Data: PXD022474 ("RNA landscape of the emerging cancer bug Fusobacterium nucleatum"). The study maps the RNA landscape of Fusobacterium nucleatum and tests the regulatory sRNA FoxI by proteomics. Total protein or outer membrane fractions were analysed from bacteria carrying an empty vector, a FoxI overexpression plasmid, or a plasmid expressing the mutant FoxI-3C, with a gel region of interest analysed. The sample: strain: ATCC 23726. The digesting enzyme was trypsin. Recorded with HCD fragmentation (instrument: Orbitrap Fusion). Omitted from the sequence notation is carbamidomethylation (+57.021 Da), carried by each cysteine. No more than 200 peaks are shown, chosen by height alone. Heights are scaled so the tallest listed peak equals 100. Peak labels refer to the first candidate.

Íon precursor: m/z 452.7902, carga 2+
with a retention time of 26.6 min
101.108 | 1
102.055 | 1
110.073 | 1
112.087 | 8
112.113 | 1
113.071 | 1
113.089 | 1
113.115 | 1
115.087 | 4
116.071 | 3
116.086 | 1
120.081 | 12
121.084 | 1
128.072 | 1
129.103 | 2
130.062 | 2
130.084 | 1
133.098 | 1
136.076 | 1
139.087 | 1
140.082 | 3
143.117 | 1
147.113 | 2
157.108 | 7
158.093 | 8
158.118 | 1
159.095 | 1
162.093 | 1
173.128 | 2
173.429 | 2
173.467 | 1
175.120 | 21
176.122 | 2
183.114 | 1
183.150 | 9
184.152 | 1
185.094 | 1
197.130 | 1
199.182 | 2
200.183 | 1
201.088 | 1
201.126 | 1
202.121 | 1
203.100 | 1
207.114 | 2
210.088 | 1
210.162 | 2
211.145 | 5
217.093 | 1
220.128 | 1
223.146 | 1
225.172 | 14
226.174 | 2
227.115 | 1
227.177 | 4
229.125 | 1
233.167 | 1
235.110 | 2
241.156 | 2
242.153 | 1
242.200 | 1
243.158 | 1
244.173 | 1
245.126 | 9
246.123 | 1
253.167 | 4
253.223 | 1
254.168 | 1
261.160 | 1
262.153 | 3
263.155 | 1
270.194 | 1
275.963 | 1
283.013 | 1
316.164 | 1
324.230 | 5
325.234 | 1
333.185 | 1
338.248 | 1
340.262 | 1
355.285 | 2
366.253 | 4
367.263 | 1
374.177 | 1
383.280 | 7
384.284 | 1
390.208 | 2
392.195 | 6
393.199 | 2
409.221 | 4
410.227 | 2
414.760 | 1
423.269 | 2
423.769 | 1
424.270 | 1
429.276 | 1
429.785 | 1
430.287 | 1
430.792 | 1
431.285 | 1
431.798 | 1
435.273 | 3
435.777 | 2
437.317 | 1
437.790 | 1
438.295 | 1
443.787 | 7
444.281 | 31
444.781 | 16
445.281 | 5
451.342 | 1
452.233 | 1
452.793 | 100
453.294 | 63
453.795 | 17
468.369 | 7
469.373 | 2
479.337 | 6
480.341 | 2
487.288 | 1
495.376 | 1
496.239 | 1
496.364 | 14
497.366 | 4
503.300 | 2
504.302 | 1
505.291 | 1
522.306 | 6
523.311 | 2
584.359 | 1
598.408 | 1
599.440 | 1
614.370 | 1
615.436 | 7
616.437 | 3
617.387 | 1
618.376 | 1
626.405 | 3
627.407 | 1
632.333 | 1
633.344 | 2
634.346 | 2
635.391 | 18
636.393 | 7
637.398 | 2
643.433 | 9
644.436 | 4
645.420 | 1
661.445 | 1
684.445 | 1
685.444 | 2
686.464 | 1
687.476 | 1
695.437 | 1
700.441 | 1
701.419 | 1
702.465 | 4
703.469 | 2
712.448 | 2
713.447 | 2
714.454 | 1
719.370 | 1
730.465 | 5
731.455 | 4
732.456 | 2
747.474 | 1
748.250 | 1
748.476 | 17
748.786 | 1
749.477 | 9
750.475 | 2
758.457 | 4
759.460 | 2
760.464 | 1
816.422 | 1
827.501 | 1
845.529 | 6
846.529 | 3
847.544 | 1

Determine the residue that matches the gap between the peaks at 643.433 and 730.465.
That is a gap of 87.032, so it matches serine (S) (residue mass 87.032).

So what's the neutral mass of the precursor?
Neutral mass: 903.566 Da; formula: (m/z − 1.00728) × 2.

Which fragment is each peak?
175.120 → y1 +R
262.153 → y2 +S
409.221 → y3 +F
522.306 → y4 +I
635.391 → y5 +L
748.476 → y6 +I
270.194 → b2 +RI
383.280 → b3 +L
496.364 → b4 +I
643.433 → b5 +F
730.465 → b6 +S
157.108 → y1-H2O
158.093 → y1-NH3
245.126 → y2-NH3
392.195 → y3-NH3
731.455 → y6-NH3
253.167 → b2-NH3
366.253 → b3-NH3
479.337 → b4-NH3
626.405 → b5-NH3
712.448 → b6-H2O
242.200 → a2
355.285 → a3
468.369 → a4
615.436 → a5
702.465 → a6
443.787 → parent-H2O²⁺
444.281 → parent-NH3²⁺
452.793 → parent²⁺
199.182 → int(IL-CO)
207.114 → int(FS-CO)
227.177 → int(IL)
233.167 → int(IF-CO)
235.110 → int(FS)
261.160 → int(IF)
340.262 → int(ILI)
112.087 → Imm-R-NH3
120.081 → Imm-F
113.089 → Imm-R-NH3 13C
121.084 → Imm-F 13C
159.095 → y1-NH3 13C
176.122 → y1 13C
254.168 → b2-NH3 13C
263.155 → y2 13C
384.284 → b3 13C
393.199 → y3-NH3 13C
410.227 → y3 13C
444.781 → parent-NH3²⁺ 13C
445.281 → parent-NH3²⁺ 13C2
453.294 → parent²⁺ 13C
453.795 → parent²⁺ 13C2
469.373 → a4 13C
480.341 → b4-NH3 13C
497.366 → b4 13C
523.311 → y4 13C
616.437 → a5 13C
627.407 → b5-NH3 13C
636.393 → y5 13C
637.398 → y5 13C2
644.436 → b5 13C
703.469 → a6 13C
732.456 → y6-NH3 13C
749.477 → y6 13C
750.475 → y6 13C2

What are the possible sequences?
RILIFSR
Posterior probability: 0.99

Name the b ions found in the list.
b2, b3, b4, b5 and b6.